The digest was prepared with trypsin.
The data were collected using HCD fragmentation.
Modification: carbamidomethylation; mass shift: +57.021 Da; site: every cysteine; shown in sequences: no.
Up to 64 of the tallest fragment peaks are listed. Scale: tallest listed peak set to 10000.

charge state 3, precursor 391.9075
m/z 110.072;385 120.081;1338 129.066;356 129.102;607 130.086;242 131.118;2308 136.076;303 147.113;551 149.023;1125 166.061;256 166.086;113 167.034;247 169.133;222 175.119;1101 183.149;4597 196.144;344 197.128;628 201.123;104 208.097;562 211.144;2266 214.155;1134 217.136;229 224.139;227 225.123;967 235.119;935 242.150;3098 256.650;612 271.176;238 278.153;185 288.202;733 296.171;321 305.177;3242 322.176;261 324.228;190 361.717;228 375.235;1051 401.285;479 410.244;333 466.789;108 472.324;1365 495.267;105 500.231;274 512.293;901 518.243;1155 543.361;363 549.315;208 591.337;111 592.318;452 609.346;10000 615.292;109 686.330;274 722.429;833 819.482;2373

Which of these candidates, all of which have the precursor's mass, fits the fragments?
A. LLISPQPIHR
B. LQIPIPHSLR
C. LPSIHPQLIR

B; LQIPIPHSLR.

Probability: 99%
What each peak is: 110.072 immonium H, 175.119 y1, 183.149 IP-CO internal, 201.123 SL internal, 211.144 IP internal, 214.155 a2, 224.139 b2-H2O, 225.123 b2-NH3, 235.119 PH internal, 242.150 b2, 256.650 y4++, 271.176 y2-NH3, 288.202 y2, 296.171 y5-H2O++, 305.177 y5++, 324.228 IPI internal, 361.717 y6++, 375.235 y3, 410.244 y7++, 466.789 y8++, 495.267 y4-NH3, 512.293 y4, 591.337 y5-H2O, 592.318 y5-NH3, 609.346 y5, 722.429 y6, 819.482 y7